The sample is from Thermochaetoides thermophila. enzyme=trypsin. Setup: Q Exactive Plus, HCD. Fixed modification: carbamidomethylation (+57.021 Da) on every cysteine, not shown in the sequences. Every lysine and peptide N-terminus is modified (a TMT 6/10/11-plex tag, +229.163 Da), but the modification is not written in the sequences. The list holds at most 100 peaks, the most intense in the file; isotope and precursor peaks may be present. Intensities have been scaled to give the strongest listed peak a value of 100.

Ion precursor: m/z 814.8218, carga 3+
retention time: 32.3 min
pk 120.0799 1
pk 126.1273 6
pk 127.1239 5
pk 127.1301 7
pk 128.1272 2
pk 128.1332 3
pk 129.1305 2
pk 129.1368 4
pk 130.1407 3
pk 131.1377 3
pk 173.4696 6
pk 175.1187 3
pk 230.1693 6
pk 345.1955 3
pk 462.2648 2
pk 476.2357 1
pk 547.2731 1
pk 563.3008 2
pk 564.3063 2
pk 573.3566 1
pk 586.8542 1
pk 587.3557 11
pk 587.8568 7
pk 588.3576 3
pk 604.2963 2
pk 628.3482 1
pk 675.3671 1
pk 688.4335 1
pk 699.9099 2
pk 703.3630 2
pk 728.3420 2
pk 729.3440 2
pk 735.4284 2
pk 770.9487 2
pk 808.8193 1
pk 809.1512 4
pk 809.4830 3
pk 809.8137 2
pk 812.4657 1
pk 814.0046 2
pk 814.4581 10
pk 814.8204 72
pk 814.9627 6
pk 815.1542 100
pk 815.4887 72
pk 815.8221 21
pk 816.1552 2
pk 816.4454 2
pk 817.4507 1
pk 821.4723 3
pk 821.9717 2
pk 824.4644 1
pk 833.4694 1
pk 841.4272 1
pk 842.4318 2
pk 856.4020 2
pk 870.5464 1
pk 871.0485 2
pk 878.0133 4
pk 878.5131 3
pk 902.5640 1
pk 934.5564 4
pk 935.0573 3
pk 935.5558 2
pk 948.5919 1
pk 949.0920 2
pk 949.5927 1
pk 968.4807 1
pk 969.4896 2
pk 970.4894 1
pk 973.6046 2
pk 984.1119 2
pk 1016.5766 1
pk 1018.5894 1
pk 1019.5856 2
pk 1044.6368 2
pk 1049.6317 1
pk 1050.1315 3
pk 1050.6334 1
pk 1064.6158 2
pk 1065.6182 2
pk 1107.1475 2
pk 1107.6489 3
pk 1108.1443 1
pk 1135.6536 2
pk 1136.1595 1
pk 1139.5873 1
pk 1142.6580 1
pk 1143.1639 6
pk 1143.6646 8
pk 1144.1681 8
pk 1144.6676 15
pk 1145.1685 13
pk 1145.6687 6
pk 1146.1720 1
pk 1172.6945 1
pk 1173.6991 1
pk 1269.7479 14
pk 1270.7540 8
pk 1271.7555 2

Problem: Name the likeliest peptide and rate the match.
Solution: DMAGVLKPQAATILISSIR
ID confidence: very strong, 99%
Other possibilities: none

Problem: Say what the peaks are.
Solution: 126.1273 -> reporter, 127.1239 -> reporter, 127.1301 -> reporter, 128.1272 -> reporter, 128.1332 -> reporter, 129.1305 -> reporter, 129.1368 -> reporter, 130.1407 -> reporter, 131.1377 -> reporter, 175.1187 -> y1, 230.1693 -> whole tag, 345.1955 -> b1, 462.2648 -> y4, 476.2357 -> b2, 547.2731 -> b3, 586.8542 -> y11++, 587.3557 -> b7++, 587.8568 -> b7++ M+1, 588.3576 -> b7++ M+2, 604.2963 -> b4, 675.3671 -> a5, 688.4335 -> y6, 699.9099 -> b9++, 703.3630 -> b5, 735.4284 -> b10++, 770.9487 -> b11++, 808.8193 -> parent-H2O+++, 809.1512 -> parent-NH3+++, 809.4830 -> parent-NH3+++ M+1, 809.8137 -> parent-NH3+++ M+2, 812.4657 -> b12-H2O++, 814.8204 -> parent+++, 815.1542 -> parent+++ M+1, 815.4887 -> parent+++ M+2, 815.8221 -> parent+++ M+3, 816.4454 -> b6, 817.4507 -> b6 M+1, 821.4723 -> b12++, 821.9717 -> b12++ M+1, 870.5464 -> y14++, 871.0485 -> y14++ M+1, 878.0133 -> b13++, 878.5131 -> b13++ M+1, 902.5640 -> y8, 934.5564 -> b14++, 935.0573 -> b14++ M+1, 935.5558 -> b14++ M+2, 948.5919 -> y16++, 949.0920 -> y16++ M+1, 949.5927 -> y16++ M+2, 973.6046 -> y9, 984.1119 -> y17++, 1044.6368 -> y10, 1049.6317 -> y18++, 1050.1315 -> y18++ M+1, 1050.6334 -> y18++ M+2, 1172.6945 -> y11, 1173.6991 -> y11 M+1, 1269.7479 -> y12, 1270.7540 -> y12 M+1, 1271.7555 -> y12 M+2

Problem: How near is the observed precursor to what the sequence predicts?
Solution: m/z (calc) = 814.8221; error = -0.4 ppm.